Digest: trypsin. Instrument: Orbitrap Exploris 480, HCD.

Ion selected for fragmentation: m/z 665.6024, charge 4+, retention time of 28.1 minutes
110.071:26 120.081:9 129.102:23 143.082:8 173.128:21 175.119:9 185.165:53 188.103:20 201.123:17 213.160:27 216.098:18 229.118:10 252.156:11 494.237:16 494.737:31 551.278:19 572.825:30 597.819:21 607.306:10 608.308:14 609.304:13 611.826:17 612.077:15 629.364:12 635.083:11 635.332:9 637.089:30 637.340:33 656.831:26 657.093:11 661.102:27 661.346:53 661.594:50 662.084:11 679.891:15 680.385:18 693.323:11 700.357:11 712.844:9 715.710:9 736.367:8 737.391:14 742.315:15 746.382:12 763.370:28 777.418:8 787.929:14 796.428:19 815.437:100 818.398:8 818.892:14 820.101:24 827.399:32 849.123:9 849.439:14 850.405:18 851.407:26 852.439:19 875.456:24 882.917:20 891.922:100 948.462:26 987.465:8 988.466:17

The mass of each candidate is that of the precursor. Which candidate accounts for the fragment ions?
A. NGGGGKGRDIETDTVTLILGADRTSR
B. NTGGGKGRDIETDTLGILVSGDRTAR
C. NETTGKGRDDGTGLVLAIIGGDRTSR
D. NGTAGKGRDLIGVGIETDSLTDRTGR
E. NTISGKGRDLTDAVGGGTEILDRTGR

B: NTGGGKGRDIETDTLGILVSGDRTAR. Matched b and y ions by option: 3 for A, 13 for B, 3 for C, 3 for D and 4 for E.

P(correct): 0.99
Ions assigned: [(815.437, "y24+++"), (661.346, "parent-NH3++++"), (661.594, "parent-NH3++++ isotope"), (637.340, "y25++++ isotope"), (637.089, "y25++++"), (572.825, "y11++"), (661.102, "parent-H2O++++"), (188.103, "a2+"), (852.439, "y16++"), (796.428, "y23+++"), (216.098, "b2+"), (611.826, "y24++++"), (612.077, "y24++++ isotope"), (679.891, "y13++"), (787.929, "y15++"), (629.364, "y12++"), (252.156, "y4++"), (693.323, "b14-NH3++"), (849.123, "y25+++"), (175.119, "y1+"), (715.710, "y20+++"), (777.418, "y22+++")]